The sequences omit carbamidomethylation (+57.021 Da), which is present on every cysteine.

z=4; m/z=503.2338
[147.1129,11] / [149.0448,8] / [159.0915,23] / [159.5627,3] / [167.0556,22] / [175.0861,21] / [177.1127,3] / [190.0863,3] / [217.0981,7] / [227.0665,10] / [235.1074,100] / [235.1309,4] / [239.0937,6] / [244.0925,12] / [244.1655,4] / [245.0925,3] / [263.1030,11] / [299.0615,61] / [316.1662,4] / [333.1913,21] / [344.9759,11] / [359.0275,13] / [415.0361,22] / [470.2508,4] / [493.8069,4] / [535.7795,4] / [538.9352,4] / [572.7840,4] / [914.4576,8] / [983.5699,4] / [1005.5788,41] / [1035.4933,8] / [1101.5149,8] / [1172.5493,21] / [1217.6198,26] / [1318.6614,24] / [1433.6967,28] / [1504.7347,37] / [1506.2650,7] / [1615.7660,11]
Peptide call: DFDQADTFRPAEFHWK
Chance of being right: 99%
Modifications: none
Calculated mass: 2008.9068 Da
Source protein: Calsyntenin-2 (CLSTN2, Q9H4D0)
Position in protein: 430-445
Taxon: Homo sapiens
Observed mass: 2008.906 Da
Identified fragments: 235.1074 a_2+, 1504.7347 y_12+, 1433.6967 y_11+, 1217.6198 y_9+, 1318.6614 y_10+, 159.0915 immonium W, 333.1913 y_2+, 244.0925 int(DQ), 1615.7660 y_13-NH3+, 147.1129 y_1+, 263.1030 b_2+, 914.4576 y_7+, 316.1662 y_2-NH3+, 470.2508 y_3+, 535.7795 y_8++, 245.0925 b_2-H2O+

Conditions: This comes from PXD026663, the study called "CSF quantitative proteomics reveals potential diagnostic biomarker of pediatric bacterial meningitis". The biological material was derived from Homo sapiens. The protein sample was treated with trypsin for digestion. The peptides were measured on Q Exactive. The peak lists were processed by MaxQuant, which moves fragments of known charge to their 1+ m/z.